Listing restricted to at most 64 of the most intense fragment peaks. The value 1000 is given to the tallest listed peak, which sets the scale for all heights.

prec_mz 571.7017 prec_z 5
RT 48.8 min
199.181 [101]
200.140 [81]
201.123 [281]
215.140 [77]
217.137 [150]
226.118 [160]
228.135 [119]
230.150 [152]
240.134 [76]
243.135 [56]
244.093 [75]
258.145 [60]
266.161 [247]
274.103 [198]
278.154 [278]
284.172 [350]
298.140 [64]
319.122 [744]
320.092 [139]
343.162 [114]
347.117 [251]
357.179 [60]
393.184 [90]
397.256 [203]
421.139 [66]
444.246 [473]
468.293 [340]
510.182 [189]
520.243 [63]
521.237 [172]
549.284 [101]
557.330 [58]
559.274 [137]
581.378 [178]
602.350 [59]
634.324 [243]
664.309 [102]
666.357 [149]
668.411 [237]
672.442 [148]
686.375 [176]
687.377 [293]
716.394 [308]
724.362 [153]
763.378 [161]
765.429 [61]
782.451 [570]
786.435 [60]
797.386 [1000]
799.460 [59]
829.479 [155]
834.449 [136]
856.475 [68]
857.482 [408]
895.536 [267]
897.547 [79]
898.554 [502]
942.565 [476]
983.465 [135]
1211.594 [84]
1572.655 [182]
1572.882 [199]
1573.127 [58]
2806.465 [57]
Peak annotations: y2 (284.172), y3 (397.256), y4 (468.293), y5 (581.378), y6 (668.411), y7 (782.451), y8 (895.536), b2 (230.150), b6 (724.362), y2-18 (266.161), y7-17 (765.429), b7-18 (834.449), int(AGV) (228.135), int(GVT-18) (240.134), int(GVT) (258.145), int(TGD) (274.103), int(GDM[+15.9949]) (320.092), int(TGDM[+15.9949]) (421.139)
Assignment: TKEEVHKELFAAGVTGDM[+15.9949]LNSLALHK (high)
Mods: oxidation on M18; Elemental formula: C125H204N34O40S; Calculated monoisotopic mass: 2853.4695 Da; Precursor error: +0.9 ppm; Cleavages seen: 9 of 25; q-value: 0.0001; Protein: Glucose-6-phosphate isomerase (G4VPH5); Location: 432-457; Taxon: Schistosoma mansoni; Precursor neutral mass: 2853.472 Da; Residues whose order the peaks leave open: T1-K2, E3-H6, K7-M18, H25-K26

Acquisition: Taxon: Schistosoma mansoni. Proteins were subjected to digestion with trypsin.